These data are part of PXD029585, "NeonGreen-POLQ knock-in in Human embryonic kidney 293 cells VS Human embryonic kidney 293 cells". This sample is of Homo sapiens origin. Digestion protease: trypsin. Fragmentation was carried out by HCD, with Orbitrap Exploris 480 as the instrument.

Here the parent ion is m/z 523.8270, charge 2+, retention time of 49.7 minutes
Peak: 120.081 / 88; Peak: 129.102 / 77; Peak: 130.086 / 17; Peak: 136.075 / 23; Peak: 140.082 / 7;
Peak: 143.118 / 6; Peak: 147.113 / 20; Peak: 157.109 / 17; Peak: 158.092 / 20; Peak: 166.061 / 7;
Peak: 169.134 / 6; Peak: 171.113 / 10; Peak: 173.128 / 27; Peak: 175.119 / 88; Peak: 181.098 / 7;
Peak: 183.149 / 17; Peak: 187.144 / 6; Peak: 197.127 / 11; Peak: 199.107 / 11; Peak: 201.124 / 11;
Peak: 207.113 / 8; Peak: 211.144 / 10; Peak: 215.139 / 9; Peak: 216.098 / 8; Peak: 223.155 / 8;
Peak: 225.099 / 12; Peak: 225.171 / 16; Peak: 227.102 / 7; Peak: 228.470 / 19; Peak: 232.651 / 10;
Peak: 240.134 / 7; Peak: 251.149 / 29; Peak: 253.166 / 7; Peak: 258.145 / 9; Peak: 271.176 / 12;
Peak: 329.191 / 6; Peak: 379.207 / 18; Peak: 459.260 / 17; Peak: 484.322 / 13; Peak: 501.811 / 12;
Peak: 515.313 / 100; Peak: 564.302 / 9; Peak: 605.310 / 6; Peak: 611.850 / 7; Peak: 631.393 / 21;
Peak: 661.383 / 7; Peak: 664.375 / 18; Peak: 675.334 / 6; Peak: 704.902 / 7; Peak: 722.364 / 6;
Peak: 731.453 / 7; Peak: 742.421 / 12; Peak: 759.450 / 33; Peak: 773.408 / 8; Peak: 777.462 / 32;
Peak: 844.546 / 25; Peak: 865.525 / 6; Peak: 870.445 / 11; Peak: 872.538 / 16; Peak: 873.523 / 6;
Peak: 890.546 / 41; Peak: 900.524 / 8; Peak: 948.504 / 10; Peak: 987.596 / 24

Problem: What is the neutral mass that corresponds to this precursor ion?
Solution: By the relation M = (m/z − 1.00728) × 2, M is 1045.639 Da.

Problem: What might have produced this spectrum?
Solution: RLITFQLR, 0.99

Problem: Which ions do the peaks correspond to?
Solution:
ion	m/z
prec-17^2	515.313
y1	175.119
imm F	120.081
y7	890.546
b6	759.450
y6	777.462
a7	844.546
b5	631.393
y1-17	158.092
y5	664.375
y1-18	157.109
b7	872.538
b4	484.322
y2-17	271.176
b6-17	742.421
internal IT-18	197.127
internal IT	215.139
b2-17	253.166
a6	731.453
y7-17	873.523
internal IT-28	187.144

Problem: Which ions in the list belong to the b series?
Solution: b4, b5, b6 and b7.